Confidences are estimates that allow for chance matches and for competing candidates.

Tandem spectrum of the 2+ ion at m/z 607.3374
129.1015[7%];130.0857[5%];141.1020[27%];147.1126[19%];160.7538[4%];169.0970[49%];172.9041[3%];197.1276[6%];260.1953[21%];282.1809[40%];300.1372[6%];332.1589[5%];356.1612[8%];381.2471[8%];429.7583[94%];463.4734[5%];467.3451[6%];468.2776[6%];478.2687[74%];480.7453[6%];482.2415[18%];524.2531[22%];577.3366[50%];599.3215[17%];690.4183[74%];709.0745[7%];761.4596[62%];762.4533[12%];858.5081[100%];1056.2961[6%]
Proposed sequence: (pyro)-QLMPALVSMLK
ID confidence: high
Other contenders: n/a
Modified residues: cyclisation to pyroglutamate on the N-terminus | Elemental formula: C55H96N12O14S2 | Precursor error: -0.7 ppm | From protein: Programmed cell death protein 2-like (PDCD2L, Q9BRP1) | Observed mass: 1212.660 Da | Residues the ladder does not order: Q1-M3, S8-M9
Interpreted peaks:
129.1015[7%] "y1-H2O";130.0857[5%] "y1-NH3";141.1020[27%] "int(PA-CO)";147.1126[19%] "y1";160.7538[4%] "?";169.0970[49%] "int(PA)";172.9041[3%] "?";197.1276[6%] "a2";260.1953[21%] "y2";282.1809[40%] "int(PAL)";300.1372[6%] "int(MPA)";332.1589[5%] "?";356.1612[8%] "b3";381.2471[8%] "int(PALV)";429.7583[94%] "y8²⁺";463.4734[5%] "?";467.3451[6%] "?";468.2776[6%] "int(PALVS)";478.2687[74%] "y4";480.7453[6%] "?";482.2415[18%] "?";524.2531[22%] "b5";577.3366[50%] "y5";599.3215[17%] "int(PALVSM)";690.4183[74%] "y6";709.0745[7%] "?";761.4596[62%] "y7";762.4533[12%] "?";858.5081[100%] "y8";1056.2961[6%] "?"

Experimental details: Taxon: Homo sapiens. Fragmentation: HCD.